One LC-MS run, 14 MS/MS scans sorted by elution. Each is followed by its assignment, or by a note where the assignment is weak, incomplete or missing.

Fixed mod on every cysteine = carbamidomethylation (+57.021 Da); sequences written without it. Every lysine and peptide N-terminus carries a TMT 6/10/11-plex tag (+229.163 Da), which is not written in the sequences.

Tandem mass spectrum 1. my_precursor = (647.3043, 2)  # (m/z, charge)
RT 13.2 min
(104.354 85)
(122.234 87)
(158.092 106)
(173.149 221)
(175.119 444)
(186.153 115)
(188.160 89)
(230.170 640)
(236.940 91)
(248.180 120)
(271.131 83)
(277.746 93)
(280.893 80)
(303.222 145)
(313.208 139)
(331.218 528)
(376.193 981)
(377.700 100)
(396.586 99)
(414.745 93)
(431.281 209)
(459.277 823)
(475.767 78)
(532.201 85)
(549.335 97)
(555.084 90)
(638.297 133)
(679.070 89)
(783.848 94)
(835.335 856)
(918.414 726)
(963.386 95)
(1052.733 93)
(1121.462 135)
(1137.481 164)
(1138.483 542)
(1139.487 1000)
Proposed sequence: TQPSCDSNR (45%)
Precursor neutral mass: 1292.594 Da
Fragment annotation: 175.119 y1 +R | 376.193 y3 +SN | 835.335 y7 | 963.386 y8 +Q | 331.218 b1 +T | 459.277 b2 +Q | 918.414 b6 | 158.092 y1-NH3 | 303.222 a1 | 431.281 a2 | 638.297 precursor-H2O++ | 230.170 tag ion

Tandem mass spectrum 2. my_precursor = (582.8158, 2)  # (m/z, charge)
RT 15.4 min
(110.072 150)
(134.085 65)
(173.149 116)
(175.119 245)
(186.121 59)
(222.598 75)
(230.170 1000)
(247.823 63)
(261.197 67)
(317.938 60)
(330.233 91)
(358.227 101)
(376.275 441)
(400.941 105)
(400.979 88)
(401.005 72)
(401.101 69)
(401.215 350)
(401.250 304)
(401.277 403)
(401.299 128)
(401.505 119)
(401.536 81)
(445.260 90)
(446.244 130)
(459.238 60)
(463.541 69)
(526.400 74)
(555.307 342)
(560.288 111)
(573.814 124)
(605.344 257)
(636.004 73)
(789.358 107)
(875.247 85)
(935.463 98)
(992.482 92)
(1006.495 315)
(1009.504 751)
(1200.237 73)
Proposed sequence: QSDGGDK (45%)
Precursor neutral mass: 1163.617 Da
Fragment annotation: 376.275 y1 +K | 605.344 y4 +GGD | 358.227 b1 +Q | 445.260 b2 +S | 560.288 b3 +D | 789.358 b6 +GGD | 330.233 a1 | 573.814 precursor-H2O++ | 230.170 tag ion

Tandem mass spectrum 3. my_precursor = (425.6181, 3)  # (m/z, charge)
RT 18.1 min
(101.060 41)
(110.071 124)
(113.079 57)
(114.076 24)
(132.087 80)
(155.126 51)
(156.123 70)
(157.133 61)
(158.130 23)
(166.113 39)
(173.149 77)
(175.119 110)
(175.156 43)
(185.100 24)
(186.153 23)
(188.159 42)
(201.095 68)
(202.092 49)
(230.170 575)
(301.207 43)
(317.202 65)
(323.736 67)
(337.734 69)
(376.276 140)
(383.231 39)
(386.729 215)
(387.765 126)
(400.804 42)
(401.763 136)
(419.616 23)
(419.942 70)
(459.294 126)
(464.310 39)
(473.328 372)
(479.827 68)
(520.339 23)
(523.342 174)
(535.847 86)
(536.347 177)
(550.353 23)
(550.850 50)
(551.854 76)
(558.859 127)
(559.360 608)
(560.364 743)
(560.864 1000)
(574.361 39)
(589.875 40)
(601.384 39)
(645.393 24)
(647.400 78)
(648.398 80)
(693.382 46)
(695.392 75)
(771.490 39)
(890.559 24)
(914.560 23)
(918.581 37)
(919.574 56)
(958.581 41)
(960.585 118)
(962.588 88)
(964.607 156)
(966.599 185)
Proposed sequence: no confident match
Precursor neutral mass: 1273.832 Da

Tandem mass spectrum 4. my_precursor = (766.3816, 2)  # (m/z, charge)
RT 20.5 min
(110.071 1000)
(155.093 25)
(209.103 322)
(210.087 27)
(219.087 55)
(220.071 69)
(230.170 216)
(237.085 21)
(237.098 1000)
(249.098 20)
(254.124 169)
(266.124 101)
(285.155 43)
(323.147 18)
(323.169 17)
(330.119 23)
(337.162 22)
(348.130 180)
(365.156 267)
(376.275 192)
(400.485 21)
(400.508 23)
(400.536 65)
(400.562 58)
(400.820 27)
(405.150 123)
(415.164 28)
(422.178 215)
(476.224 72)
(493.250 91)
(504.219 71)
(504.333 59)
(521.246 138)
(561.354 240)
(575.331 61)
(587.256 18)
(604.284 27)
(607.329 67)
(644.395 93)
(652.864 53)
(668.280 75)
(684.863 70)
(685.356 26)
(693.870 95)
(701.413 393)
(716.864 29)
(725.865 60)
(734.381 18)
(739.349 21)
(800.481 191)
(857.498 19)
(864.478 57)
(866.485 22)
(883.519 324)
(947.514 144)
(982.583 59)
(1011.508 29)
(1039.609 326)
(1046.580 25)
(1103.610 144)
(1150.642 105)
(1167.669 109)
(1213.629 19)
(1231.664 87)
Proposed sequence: no confident match
Precursor neutral mass: 1530.749 Da

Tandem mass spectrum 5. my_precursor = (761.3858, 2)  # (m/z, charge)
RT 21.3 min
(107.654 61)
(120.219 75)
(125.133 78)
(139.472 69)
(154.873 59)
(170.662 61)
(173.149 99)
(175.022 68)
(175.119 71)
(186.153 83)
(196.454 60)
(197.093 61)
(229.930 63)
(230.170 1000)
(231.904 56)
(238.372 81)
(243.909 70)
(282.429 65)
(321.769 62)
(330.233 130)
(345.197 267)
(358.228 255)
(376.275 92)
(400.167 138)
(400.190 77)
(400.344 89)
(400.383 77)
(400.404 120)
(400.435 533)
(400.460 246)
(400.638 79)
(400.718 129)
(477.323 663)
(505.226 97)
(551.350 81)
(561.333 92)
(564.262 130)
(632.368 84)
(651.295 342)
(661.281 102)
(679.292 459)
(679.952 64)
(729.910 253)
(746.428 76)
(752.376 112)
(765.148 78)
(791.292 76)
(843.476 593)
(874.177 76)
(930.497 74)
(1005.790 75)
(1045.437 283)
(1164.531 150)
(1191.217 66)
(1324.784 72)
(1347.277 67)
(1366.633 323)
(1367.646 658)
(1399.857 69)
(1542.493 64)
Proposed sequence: DCSSPGPDTK (95%)
Elemental formula: C57[13C]8H106N14[15N]2O23S
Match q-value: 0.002
Precursor neutral mass: 1520.757 Da
Order not fixed by the main ion series: G6-D8
Fragment annotation: 376.275 y1 +K | 477.323 y2 +T | 746.428 y5 +GPD | 843.476 y6 +P | 930.497 y7 +S | 345.197 b1 +D | 505.226 b2 +C | 679.292 b4 +SS | 1045.437 b8 | 661.281 b4-H2O | 564.262 a3 | 651.295 a4 | 752.376 precursor-H2O++ | 230.170 tag ion

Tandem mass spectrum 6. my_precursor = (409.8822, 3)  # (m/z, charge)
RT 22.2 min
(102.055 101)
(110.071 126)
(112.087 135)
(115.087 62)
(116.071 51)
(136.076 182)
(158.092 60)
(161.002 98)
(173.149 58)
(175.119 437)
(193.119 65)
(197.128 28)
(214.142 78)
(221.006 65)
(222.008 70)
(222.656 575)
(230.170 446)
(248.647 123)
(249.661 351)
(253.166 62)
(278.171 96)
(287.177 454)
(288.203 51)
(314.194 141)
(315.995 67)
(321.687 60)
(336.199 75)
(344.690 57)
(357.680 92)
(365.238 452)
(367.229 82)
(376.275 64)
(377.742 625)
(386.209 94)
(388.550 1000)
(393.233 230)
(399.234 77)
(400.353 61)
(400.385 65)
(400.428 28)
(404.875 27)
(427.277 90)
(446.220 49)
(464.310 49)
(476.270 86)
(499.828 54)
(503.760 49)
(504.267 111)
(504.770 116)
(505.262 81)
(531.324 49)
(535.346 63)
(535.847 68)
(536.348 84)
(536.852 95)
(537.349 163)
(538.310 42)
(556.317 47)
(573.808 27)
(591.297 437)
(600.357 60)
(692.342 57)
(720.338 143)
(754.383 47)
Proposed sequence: YM(+15.99)DELRR (75%)
Precursor neutral mass: 1226.625 Da
Fragment annotation: 175.119 y1 +R | 222.656 y3++ +LR | 287.177 y4++ +E | 344.690 y5++ +D | 393.233 b1 +Y | 158.092 y1-NH3 | 314.194 y2-NH3 | 427.277 y3-NH3 | 214.142 y3-NH3++ | 556.317 y4-NH3 | 278.171 y4-H2O++ | 476.270 b2-CH4SO | 591.297 b3-CH4SO | 720.338 b4-CH4SO | 365.238 a1 | 388.550 precursor-CH4SO+++ | 399.234 internal ELR | 102.055 imm E | 112.087 imm R-NH3 | 136.076 imm Y | 230.170 tag ion

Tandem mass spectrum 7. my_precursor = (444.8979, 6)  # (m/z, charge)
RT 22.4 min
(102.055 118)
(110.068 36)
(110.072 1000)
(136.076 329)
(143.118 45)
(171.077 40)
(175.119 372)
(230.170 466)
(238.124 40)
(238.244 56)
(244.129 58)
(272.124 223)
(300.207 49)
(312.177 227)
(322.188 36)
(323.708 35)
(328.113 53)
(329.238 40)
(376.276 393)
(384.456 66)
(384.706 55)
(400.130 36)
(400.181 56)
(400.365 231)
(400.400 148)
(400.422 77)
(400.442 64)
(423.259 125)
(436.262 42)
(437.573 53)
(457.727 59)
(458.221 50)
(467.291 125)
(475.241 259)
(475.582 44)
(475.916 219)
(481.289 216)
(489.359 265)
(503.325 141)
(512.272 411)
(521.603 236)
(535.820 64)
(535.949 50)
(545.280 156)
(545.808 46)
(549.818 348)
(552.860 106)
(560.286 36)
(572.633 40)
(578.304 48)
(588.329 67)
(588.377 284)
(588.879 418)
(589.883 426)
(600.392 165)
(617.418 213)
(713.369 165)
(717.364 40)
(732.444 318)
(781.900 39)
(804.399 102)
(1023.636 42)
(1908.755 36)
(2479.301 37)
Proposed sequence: ETSGKHPDDHAVQSEIYHR (99%)
Elemental formula: C109[13C]8H180N32[15N]2O37
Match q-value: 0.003
Precursor neutral mass: 2663.344 Da
Order not fixed by the main ion series: E1-K5, P7-D8
Fragment annotation: 175.119 y1 +R | 312.177 y2 +H | 475.241 y3 +Y | 238.124 y3++ | 588.329 y4 +I | 717.364 y5 +E | 804.399 y6 +S | 481.289 b5++ | 549.818 b6++ +H | 437.573 b8+++ +PD | 713.369 b9++ +D | 475.916 b9+++ | 781.900 b10++ +H | 521.603 b10+++ | 545.280 b11+++ +A | 578.304 b12+++ +V | 457.727 y7-H2O++ | 328.113 internal PDD | 458.221 internal QSEI | 102.055 imm E | 110.072 imm H | 136.076 imm Y | 230.170 tag ion

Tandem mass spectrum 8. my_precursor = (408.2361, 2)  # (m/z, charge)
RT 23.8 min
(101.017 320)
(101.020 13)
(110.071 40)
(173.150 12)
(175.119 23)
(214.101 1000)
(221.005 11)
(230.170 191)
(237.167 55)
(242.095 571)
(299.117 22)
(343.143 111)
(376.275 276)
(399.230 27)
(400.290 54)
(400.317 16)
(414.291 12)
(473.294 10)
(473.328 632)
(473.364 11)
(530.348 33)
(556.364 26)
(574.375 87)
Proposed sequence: no peptide assigned
Precursor neutral mass: 814.458 Da

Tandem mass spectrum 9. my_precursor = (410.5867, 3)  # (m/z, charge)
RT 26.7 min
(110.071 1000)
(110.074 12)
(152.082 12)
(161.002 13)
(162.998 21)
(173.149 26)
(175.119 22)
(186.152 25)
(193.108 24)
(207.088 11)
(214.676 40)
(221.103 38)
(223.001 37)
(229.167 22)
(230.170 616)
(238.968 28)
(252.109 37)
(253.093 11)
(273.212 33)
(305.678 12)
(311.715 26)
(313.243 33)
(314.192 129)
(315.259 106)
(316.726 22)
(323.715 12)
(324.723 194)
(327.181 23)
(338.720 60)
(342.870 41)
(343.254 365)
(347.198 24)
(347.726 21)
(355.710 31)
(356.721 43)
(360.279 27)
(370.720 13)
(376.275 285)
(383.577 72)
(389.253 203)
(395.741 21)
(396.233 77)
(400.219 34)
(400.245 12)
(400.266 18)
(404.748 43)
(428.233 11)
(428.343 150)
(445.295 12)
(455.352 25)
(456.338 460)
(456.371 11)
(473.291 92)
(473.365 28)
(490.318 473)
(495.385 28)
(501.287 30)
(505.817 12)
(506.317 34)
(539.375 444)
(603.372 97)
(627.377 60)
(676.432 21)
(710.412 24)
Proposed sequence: no reliable match
Precursor neutral mass: 1228.738 Da

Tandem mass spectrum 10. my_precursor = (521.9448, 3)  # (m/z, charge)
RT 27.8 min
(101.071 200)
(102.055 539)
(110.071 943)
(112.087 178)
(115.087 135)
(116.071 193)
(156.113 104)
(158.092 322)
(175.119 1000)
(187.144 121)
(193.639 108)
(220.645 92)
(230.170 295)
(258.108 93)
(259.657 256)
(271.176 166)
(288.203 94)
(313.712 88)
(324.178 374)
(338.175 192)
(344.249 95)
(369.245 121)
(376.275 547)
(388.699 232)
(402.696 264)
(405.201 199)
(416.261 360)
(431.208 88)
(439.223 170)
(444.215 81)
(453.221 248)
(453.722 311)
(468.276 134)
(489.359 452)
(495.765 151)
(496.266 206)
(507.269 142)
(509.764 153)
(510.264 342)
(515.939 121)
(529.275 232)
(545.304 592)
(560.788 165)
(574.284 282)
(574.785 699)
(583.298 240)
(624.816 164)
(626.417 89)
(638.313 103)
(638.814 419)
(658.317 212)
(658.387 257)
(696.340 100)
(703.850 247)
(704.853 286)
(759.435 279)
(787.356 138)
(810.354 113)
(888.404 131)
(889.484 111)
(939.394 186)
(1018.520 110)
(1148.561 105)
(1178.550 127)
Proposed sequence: no peptide assigned
Precursor neutral mass: 1562.813 Da
A peptide near this m/z would explain some peaks: RCEETIEQLR [z=3] - 175.119 y1 | 288.203 y2 | 416.261 y3 | 545.304 y4 | 658.387 y5 | 759.435 y6 | 1018.520 b6

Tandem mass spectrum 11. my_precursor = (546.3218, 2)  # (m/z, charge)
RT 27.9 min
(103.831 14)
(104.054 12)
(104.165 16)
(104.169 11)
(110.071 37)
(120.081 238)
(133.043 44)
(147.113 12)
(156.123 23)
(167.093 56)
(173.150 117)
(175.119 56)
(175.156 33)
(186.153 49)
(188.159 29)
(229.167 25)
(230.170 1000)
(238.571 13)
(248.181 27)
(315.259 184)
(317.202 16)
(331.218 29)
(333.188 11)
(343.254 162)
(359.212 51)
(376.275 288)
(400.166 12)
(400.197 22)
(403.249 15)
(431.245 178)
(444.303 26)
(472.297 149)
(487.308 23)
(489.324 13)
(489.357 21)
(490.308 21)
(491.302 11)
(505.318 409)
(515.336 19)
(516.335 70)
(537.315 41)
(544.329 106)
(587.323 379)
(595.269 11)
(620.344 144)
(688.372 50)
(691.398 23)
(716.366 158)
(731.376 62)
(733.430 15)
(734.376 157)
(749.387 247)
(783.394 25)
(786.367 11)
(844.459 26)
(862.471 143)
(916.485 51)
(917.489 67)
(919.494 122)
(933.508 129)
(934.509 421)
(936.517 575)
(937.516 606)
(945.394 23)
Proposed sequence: unknown
Precursor neutral mass: 1090.629 Da

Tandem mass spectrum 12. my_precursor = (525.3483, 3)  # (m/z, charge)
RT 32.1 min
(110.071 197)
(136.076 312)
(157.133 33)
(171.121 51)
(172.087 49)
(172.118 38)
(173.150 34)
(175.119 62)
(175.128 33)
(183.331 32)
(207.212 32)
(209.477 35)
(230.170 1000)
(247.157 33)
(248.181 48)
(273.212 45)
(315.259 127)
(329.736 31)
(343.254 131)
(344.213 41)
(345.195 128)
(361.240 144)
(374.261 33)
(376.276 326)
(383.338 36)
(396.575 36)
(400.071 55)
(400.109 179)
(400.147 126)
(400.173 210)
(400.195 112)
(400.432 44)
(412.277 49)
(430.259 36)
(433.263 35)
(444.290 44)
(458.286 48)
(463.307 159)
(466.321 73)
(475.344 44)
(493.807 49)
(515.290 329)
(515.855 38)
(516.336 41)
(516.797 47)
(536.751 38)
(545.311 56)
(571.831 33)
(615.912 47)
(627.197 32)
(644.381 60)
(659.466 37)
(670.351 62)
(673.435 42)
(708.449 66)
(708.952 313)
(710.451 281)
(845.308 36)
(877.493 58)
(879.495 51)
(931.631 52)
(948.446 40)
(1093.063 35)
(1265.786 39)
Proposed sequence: unknown
Precursor neutral mass: 1573.023 Da

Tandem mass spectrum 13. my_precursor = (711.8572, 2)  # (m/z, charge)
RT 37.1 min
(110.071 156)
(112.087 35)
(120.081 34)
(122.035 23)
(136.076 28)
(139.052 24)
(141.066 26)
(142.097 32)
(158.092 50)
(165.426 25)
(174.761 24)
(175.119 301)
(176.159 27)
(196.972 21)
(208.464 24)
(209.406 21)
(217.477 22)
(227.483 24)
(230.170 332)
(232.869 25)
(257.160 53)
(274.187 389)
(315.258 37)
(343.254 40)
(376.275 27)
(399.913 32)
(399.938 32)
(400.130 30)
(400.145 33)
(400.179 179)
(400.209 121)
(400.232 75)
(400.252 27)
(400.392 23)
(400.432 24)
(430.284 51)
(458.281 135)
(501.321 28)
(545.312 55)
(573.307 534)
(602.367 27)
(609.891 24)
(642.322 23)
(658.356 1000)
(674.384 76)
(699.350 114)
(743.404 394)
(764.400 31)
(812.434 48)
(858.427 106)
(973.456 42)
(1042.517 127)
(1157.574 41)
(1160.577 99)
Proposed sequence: unidentified
Precursor neutral mass: 1421.700 Da

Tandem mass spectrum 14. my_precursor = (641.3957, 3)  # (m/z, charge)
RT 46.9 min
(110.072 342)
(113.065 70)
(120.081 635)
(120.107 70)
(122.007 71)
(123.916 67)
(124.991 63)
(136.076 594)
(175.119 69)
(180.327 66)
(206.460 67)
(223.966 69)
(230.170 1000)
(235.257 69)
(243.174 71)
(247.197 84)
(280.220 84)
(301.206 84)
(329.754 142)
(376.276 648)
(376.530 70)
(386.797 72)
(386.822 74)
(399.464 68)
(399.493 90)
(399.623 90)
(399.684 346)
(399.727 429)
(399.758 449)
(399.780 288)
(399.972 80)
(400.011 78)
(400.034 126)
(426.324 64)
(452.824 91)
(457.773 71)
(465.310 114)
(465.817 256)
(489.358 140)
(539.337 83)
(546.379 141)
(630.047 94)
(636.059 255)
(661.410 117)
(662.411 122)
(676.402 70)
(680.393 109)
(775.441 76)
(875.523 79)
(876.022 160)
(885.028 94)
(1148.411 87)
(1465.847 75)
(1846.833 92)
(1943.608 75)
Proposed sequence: unidentified
Precursor neutral mass: 1921.165 Da

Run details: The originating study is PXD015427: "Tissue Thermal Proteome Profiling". Material from Rattus norvegicus was analysed. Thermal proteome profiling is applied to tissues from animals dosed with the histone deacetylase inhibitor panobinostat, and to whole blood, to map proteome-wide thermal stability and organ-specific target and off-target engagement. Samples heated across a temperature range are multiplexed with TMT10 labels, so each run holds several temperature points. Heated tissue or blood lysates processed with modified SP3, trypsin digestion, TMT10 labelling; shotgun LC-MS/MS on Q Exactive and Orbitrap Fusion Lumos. The peptides result from digestion with trypsin. Precursor fragmentation: HCD.